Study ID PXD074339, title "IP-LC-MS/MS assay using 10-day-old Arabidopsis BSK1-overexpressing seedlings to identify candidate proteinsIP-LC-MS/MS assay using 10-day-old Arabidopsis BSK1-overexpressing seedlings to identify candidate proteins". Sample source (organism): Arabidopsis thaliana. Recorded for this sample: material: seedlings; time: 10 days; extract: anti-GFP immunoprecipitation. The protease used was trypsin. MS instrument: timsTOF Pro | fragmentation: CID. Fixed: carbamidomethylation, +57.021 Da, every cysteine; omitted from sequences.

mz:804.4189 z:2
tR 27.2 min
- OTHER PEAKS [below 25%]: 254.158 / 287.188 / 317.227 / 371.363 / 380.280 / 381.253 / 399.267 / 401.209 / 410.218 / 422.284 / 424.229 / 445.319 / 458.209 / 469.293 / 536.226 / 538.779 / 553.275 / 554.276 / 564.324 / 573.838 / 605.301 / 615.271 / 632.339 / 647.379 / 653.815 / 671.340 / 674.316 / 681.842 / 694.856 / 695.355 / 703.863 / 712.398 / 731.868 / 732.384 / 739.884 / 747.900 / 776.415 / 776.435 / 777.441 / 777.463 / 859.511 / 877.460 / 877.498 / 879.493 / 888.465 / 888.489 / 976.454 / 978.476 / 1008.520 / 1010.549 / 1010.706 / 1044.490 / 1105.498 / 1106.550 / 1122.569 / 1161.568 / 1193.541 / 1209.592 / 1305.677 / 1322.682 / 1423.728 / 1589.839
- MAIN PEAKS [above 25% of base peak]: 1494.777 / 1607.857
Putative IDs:
1) IATLSNMTESDKVAK: very strong, 99%
Monoisotopic mass: 1606.8236 Da
Mass error: -0.2 ppm
Matched intensity: 57%
Cleavages seen: 11 of 14
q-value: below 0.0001
Measured neutral mass: 1606.823 Da
Order not shown by the fragments: S10-D11, V13-K15
Assigned peaks:
317.227  y3+
445.319  y4+
647.379  y6+
776.415  y7+
877.460  y8+
1008.520  y9+
1122.569  y10+
1209.592  y11+
605.301  y11++
1322.682  y12+
1423.728  y13+
1494.777  y14+
747.900  y14++
399.267  b4+
553.275  y10-NH3++
703.863  y13-NH3++
381.253  b4-H2O+
1607.857  p+